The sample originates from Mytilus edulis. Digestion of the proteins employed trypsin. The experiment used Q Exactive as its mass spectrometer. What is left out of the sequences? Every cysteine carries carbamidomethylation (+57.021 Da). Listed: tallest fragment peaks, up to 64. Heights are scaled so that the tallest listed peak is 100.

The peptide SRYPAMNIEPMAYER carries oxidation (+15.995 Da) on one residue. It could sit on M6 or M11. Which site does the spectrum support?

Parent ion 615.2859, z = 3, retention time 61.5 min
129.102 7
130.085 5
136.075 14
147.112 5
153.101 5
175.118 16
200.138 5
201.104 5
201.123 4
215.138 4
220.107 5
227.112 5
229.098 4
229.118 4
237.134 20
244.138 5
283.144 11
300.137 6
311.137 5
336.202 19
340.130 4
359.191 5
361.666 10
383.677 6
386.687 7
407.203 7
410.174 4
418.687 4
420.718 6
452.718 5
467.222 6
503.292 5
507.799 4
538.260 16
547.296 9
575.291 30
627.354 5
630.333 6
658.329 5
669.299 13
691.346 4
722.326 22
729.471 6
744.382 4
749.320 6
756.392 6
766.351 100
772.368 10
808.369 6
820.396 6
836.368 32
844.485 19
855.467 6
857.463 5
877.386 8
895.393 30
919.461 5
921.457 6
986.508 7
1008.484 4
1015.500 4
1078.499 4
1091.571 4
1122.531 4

Putting the modification on M6 matches y6+ at 766.351, b7+ at 836.368 and y7+ at 895.393; putting it on M11 does not. The position is M6, as in SRYPAM[Oxidation]NIEPMAYER.

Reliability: confident, 99%
Explained peaks: 175.118 [y1+ +R], 467.222 [y3+ +YE], 538.260 [y4+ +A], 669.299 [y5+ +M], 766.351 [y6+ +P], 383.677 [y6++], 895.393 [y7+ +E], 1008.484 [y8+ +I], 244.138 [b2+ +SR], 407.203 [b3+ +Y], 575.291 [b5+ +PA], 722.326 [b6+ +M[Oxidation]], 361.666 [b6++], 836.368 [b7+ +N], 418.687 [b7++], 1078.499 [b9+ +IE], 749.320 [y6-NH3+], 877.386 [y7-H2O+], 227.112 [b2-NH3+], 658.329 [b6-CH4SO+], 772.368 [b7-CH4SO+], 410.174 [b7-NH3++], 547.296 [a5+], 808.369 [a7+], 201.104 [PM-CO internal], 229.098 [PM internal], 300.137 [PMA internal], 136.075 [Imm-Y]